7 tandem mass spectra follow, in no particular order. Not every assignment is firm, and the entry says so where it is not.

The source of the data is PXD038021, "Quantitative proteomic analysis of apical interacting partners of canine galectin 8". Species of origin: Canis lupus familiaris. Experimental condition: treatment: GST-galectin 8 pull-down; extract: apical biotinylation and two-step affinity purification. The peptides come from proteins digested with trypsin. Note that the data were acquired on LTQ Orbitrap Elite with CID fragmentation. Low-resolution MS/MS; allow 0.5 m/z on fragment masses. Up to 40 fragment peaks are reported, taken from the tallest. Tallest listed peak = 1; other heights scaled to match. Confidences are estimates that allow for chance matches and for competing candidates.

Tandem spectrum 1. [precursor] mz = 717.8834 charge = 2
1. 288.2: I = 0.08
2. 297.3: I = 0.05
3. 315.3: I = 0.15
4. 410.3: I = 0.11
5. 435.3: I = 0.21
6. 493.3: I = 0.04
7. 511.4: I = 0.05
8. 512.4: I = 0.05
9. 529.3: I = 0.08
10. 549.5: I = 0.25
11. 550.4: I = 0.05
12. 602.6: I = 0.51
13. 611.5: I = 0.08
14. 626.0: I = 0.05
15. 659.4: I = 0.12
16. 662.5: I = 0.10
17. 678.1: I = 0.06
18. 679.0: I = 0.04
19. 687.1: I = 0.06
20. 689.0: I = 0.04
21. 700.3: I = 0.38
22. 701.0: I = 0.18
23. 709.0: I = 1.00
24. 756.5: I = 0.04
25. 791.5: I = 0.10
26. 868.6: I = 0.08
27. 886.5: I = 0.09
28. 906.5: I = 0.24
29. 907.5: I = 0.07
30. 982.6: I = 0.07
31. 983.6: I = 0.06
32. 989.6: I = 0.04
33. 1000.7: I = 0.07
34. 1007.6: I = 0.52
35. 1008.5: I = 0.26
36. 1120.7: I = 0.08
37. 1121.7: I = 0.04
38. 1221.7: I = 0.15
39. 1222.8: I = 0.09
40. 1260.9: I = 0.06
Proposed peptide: no peptide assigned

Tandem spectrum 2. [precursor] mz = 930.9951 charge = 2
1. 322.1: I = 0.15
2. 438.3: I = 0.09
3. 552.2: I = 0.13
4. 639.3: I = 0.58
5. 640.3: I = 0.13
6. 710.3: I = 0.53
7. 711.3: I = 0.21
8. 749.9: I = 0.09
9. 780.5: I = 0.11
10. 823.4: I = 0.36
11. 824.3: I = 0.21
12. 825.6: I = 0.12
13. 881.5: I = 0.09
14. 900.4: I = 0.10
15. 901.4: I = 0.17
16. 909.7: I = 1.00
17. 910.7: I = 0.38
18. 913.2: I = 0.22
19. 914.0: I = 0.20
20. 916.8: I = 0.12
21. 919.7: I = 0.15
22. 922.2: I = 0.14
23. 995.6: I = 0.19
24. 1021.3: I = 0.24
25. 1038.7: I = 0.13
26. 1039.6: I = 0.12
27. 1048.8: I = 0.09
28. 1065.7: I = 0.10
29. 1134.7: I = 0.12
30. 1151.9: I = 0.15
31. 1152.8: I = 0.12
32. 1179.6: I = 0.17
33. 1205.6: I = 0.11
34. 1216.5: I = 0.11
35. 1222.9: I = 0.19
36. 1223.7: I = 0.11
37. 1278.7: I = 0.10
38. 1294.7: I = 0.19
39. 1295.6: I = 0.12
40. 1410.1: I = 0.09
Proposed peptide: LVVQID[Carbamidomethyl]NAKLASDDFR
Posterior probability: 20%
Other possibilities: LVVQIDNAK[Carbamidomethyl]LASDDFR - 15%
Localization is not certain.
Fragment matches, taking the likeliest candidate:
1. 322.1: I = 0.15 "y2"
2. 438.3: I = 0.09 "?"
3. 552.2: I = 0.13 "y4"
4. 639.3: I = 0.58 "y5"
5. 640.3: I = 0.13 "y5 isotope"
6. 710.3: I = 0.53 "y6"
7. 711.3: I = 0.21 "y6 isotope"
8. 749.9: I = 0.09 "?"
9. 780.5: I = 0.11 "?"
10. 823.4: I = 0.36 "y7"
11. 824.3: I = 0.21 "y7 isotope"
12. 825.6: I = 0.12 "?"
13. 881.5: I = 0.09 "?"
14. 900.4: I = 0.10 "?"
15. 901.4: I = 0.17 "?"
16. 909.7: I = 1.00 "?"
17. 910.7: I = 0.38 "?"
18. 913.2: I = 0.22 "?"
19. 914.0: I = 0.20 "?"
20. 916.8: I = 0.12 "?"
21. 919.7: I = 0.15 "?"
22. 922.2: I = 0.14 "parent-18(2+)"
23. 995.6: I = 0.19 "?"
24. 1021.3: I = 0.24 "?"
25. 1038.7: I = 0.13 "b9"
26. 1039.6: I = 0.12 "?"
27. 1048.8: I = 0.09 "?"
28. 1065.7: I = 0.10 "?"
29. 1134.7: I = 0.12 "b10-17"
30. 1151.9: I = 0.15 "b10"
31. 1152.8: I = 0.12 "b10 isotope"
32. 1179.6: I = 0.17 "?"
33. 1205.6: I = 0.11 "b11-17"
34. 1216.5: I = 0.11 "?"
35. 1222.9: I = 0.19 "b11"
36. 1223.7: I = 0.11 "b11 isotope"
37. 1278.7: I = 0.10 "?"
38. 1294.7: I = 0.19 "?"
39. 1295.6: I = 0.12 "?"
40. 1410.1: I = 0.09 "?"

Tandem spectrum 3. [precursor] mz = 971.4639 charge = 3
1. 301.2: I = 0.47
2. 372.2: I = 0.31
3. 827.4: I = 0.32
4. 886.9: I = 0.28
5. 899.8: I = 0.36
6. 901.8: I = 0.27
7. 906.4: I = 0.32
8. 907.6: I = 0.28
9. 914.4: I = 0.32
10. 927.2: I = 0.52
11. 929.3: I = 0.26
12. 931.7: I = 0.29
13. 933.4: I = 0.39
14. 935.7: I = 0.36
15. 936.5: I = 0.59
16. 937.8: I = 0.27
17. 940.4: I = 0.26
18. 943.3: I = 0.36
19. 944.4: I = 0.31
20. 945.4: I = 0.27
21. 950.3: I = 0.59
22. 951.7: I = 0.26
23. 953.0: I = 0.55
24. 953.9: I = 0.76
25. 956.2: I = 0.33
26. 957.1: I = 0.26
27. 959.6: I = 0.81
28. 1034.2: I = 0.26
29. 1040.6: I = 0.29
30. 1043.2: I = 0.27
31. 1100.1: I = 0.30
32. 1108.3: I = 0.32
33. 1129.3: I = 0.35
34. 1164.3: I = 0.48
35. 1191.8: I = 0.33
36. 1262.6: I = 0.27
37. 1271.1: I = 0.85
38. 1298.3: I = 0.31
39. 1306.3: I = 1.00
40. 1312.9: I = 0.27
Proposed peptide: N[Deamidated]HKEEM[Oxidation]SQLTGQNSGDVNVEINVAPGK
Posterior probability: 20%
Other possibilities: NHKEEM[Oxidation]SQ[Deamidated]LTGQNSGDVNVEINVAPGK - 15%; NHKEEM[Oxidation]SQLTGQNSGDVN[Deamidated]VEINVAPGK - 10%; NHKEEM[Oxidation]SQLTGQN[Deamidated]SGDVNVEINVAPGK - 10%
Localization is not certain.
Fragment matches, taking the likeliest candidate:
1. 301.2: I = 0.47 "y3"
2. 372.2: I = 0.31 "y4"
3. 827.4: I = 0.32 "y8"
4. 886.9: I = 0.28 "?"
5. 899.8: I = 0.36 "y18(2+)"
6. 901.8: I = 0.27 "?"
7. 906.4: I = 0.32 "?"
8. 907.6: I = 0.28 "?"
9. 914.4: I = 0.32 "?"
10. 927.2: I = 0.52 "?"
11. 929.3: I = 0.26 "?"
12. 931.7: I = 0.29 "?"
13. 933.4: I = 0.39 "y26(3+)"
14. 935.7: I = 0.36 "?"
15. 936.5: I = 0.59 "?"
16. 937.8: I = 0.27 "?"
17. 940.4: I = 0.26 "?"
18. 943.3: I = 0.36 "?"
19. 944.4: I = 0.31 "?"
20. 945.4: I = 0.27 "?"
21. 950.3: I = 0.59 "?"
22. 951.7: I = 0.26 "?"
23. 953.0: I = 0.55 "?"
24. 953.9: I = 0.76 "?"
25. 956.2: I = 0.33 "?"
26. 957.1: I = 0.26 "?"
27. 959.6: I = 0.81 "?"
28. 1034.2: I = 0.26 "?"
29. 1040.6: I = 0.29 "y10"
30. 1043.2: I = 0.27 "?"
31. 1100.1: I = 0.30 "?"
32. 1108.3: I = 0.32 "b20(2+)"
33. 1129.3: I = 0.35 "?"
34. 1164.3: I = 0.48 "?"
35. 1191.8: I = 0.33 "?"
36. 1262.6: I = 0.27 "?"
37. 1271.1: I = 0.85 "b23(2+)"
38. 1298.3: I = 0.31 "?"
39. 1306.3: I = 1.00 "?"
40. 1312.9: I = 0.27 "?"

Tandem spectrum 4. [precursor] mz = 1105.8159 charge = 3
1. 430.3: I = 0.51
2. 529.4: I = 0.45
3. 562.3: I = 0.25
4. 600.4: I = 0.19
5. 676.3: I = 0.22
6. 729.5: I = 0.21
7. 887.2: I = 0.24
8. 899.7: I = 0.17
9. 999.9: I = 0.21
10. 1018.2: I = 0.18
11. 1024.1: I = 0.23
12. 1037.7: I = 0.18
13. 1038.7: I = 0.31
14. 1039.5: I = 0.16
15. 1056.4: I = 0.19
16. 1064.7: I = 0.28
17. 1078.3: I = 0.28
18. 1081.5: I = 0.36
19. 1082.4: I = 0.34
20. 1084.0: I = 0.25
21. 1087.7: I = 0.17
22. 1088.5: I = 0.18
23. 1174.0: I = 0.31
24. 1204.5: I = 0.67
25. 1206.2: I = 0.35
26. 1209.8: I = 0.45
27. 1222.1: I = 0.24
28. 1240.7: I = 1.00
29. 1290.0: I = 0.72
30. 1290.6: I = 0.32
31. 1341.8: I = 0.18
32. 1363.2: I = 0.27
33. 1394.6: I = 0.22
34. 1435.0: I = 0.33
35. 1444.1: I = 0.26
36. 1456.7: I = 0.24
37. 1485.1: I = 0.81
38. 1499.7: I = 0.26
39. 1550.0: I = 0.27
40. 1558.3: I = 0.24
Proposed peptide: TVM[Oxidation]ENFVAFVDKC[Carbamidomethyl]C[Carbamidomethyl]AADDKEAC[Trioxidation]FAVEGPK
Posterior probability: 85%
Bonds covered: 14 of 28
Source protein: Albumin (ALB, P02769)
Order not fixed by the main ion series: T1-V2, E4-N5, V7-A8, F9-V10, K12-A16, D18-E20, C22-F23, E26-K29
Fragment matches:
1. 430.3: I = 0.51 "y4"
2. 529.4: I = 0.45 "y5"
3. 562.3: I = 0.25 "?"
4. 600.4: I = 0.19 "y6"
5. 676.3: I = 0.22 "?"
6. 729.5: I = 0.21 "?"
7. 887.2: I = 0.24 "?"
8. 899.7: I = 0.17 "?"
9. 999.9: I = 0.21 "?"
10. 1018.2: I = 0.18 "?"
11. 1024.1: I = 0.23 "y18(2+)"
12. 1037.7: I = 0.18 "?"
13. 1038.7: I = 0.31 "?"
14. 1039.5: I = 0.16 "?"
15. 1056.4: I = 0.19 "?"
16. 1064.7: I = 0.28 "?"
17. 1078.3: I = 0.28 "?"
18. 1081.5: I = 0.36 "y19(2+)"
19. 1082.4: I = 0.34 "?"
20. 1084.0: I = 0.25 "?"
21. 1087.7: I = 0.17 "?"
22. 1088.5: I = 0.18 "?"
23. 1174.0: I = 0.31 "b20(2+)"
24. 1204.5: I = 0.67 "y21(2+)"
25. 1206.2: I = 0.35 "?"
26. 1209.8: I = 0.45 "b21(2+)"
27. 1222.1: I = 0.24 "?"
28. 1240.7: I = 1.00 "?"
29. 1290.0: I = 0.72 "y23(2+)"
30. 1290.6: I = 0.32 "?"
31. 1341.8: I = 0.18 "y12"
32. 1363.2: I = 0.27 "y24(2+)"
33. 1394.6: I = 0.22 "b24(2+)"
34. 1435.0: I = 0.33 "?"
35. 1444.1: I = 0.26 "b25(2+)"
36. 1456.7: I = 0.24 "y13"
37. 1485.1: I = 0.81 "y26(2+)"
38. 1499.7: I = 0.26 "?"
39. 1550.0: I = 0.27 "?"
40. 1558.3: I = 0.24 "y27(2+)"

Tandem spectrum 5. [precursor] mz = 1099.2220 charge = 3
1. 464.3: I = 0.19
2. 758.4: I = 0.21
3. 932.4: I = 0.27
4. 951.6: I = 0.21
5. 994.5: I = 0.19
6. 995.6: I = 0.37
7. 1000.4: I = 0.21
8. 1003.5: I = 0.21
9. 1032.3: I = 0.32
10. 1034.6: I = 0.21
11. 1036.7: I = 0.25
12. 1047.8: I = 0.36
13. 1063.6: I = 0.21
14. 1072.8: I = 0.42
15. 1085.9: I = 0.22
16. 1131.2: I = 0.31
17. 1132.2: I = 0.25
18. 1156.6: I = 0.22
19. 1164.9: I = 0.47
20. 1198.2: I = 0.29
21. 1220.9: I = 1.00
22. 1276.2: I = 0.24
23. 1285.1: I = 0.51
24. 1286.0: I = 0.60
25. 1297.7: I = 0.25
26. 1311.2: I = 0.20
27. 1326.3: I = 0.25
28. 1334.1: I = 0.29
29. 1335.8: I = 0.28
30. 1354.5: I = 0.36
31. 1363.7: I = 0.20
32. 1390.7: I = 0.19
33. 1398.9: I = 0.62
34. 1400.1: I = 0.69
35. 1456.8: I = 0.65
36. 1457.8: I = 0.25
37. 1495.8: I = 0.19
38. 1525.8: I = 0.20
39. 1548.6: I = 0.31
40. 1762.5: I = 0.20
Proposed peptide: no reliable match

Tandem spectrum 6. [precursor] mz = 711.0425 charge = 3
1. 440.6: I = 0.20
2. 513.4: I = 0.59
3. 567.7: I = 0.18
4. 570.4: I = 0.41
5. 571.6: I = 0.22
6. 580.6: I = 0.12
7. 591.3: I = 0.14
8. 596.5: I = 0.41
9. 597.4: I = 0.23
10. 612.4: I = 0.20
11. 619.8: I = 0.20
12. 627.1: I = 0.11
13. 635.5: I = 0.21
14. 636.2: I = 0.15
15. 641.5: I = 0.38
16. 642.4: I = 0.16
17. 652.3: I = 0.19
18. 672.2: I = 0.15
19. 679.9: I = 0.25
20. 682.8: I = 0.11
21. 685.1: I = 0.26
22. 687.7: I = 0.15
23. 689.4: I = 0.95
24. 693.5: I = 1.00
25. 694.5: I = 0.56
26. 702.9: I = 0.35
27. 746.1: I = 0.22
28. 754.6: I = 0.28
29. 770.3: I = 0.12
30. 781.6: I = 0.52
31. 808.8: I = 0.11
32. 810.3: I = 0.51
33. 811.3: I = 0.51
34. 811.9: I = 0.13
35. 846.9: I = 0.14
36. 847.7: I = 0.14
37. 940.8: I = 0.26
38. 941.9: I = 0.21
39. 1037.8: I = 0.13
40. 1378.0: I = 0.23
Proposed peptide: GLP[Oxidation]GVAGSVGEP[Oxidation]GPLGIAGPP[Oxidation]GAR
Posterior probability: 35%
Fragment matches:
1. 440.6: I = 0.20 "b5"
2. 513.4: I = 0.59 "y5"
3. 567.7: I = 0.18 "?"
4. 570.4: I = 0.41 "y6"
5. 571.6: I = 0.22 "?"
6. 580.6: I = 0.12 "?"
7. 591.3: I = 0.14 "?"
8. 596.5: I = 0.41 "y13(2+)"
9. 597.4: I = 0.23 "?"
10. 612.4: I = 0.20 "?"
11. 619.8: I = 0.20 "?"
12. 627.1: I = 0.11 "?"
13. 635.5: I = 0.21 "?"
14. 636.2: I = 0.15 "?"
15. 641.5: I = 0.38 "y7"
16. 642.4: I = 0.16 "y7 isotope"
17. 652.3: I = 0.19 "?"
18. 672.2: I = 0.15 "?"
19. 679.9: I = 0.25 "?"
20. 682.8: I = 0.11 "?"
21. 685.1: I = 0.26 "?"
22. 687.7: I = 0.15 "?"
23. 689.4: I = 0.95 "y15(2+) or b16(2+)"
24. 693.5: I = 1.00 "?"
25. 694.5: I = 0.56 "?"
26. 702.9: I = 0.35 "?"
27. 746.1: I = 0.22 "b17(2+)"
28. 754.6: I = 0.28 "y8 or b9"
29. 770.3: I = 0.12 "?"
30. 781.6: I = 0.52 "b18(2+)"
31. 808.8: I = 0.11 "?"
32. 810.3: I = 0.51 "b19(2+)"
33. 811.3: I = 0.51 "?"
34. 811.9: I = 0.13 "?"
35. 846.9: I = 0.14 "y19(2+)"
36. 847.7: I = 0.14 "?"
37. 940.8: I = 0.26 "b11"
38. 941.9: I = 0.21 "?"
39. 1037.8: I = 0.13 "y23(2+)"
40. 1378.0: I = 0.23 "y15 or b16"

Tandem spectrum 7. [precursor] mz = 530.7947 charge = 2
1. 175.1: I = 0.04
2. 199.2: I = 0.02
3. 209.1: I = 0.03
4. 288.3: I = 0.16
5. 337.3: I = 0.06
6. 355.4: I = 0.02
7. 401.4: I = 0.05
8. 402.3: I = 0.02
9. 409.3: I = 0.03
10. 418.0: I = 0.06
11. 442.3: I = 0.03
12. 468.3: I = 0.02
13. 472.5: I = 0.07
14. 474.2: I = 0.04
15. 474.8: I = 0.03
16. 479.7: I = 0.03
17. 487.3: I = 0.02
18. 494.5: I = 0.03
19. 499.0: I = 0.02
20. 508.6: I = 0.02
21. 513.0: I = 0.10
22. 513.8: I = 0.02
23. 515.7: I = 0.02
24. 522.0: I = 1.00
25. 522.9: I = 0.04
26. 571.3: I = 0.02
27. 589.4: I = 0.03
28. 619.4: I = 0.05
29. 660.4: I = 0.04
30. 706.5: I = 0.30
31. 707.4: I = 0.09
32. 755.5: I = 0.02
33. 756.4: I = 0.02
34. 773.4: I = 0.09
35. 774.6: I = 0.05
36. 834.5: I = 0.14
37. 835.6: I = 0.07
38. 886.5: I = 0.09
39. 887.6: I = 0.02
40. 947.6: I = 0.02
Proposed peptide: not identified